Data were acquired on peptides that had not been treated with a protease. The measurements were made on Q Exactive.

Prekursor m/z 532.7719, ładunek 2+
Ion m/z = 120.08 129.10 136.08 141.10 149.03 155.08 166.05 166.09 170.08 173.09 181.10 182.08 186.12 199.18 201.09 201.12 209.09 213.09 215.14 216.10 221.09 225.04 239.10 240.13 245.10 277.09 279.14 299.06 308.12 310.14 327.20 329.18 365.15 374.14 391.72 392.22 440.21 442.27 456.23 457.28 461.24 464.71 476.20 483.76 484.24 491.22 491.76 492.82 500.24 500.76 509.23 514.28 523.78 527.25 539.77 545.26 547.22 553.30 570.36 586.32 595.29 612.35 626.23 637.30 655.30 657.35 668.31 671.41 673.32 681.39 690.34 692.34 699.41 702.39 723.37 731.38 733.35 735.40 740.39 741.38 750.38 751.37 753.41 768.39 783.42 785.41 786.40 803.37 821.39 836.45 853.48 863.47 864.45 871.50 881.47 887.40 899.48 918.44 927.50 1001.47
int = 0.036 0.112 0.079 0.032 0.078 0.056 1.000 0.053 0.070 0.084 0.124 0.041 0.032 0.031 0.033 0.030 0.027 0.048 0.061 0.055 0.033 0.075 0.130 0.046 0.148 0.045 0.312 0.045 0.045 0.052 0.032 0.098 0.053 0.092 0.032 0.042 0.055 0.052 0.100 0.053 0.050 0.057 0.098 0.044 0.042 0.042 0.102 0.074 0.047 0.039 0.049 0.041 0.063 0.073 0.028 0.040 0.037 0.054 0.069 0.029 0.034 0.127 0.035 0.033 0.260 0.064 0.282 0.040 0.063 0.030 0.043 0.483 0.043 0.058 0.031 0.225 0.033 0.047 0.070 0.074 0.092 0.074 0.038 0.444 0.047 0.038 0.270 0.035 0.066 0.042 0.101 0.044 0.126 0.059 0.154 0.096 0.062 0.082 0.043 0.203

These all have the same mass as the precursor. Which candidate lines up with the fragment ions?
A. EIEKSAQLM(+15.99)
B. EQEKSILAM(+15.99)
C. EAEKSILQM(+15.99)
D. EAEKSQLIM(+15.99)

Answer: D, EAEKSQLIM(+15.99). Matched fragment ions of the b and y series: 4 for A, 2 for B, 6 for C and 10 for D.

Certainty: 99%
Assignments: 166.05 [y1]; 279.14 [y2]; 392.22 [y3]; 735.40 [y6]; 864.45 [y7]; 201.09 [b2]; 545.26 [b5]; 673.32 [b6]; 786.40 [b7]; 899.48 [b8]; 215.14 [y2-CH4SO]; 671.41 [y6-CH4SO]; 440.21 [b4-H2O]; 527.25 [b5-H2O]; 655.30 [b6-H2O]; 768.39 [b7-H2O]; 881.47 [b8-H2O]; 173.09 [a2]; 329.18 [int(AEK)]; 442.27 [int(SQLI)]; 457.28 [int(KSQL)]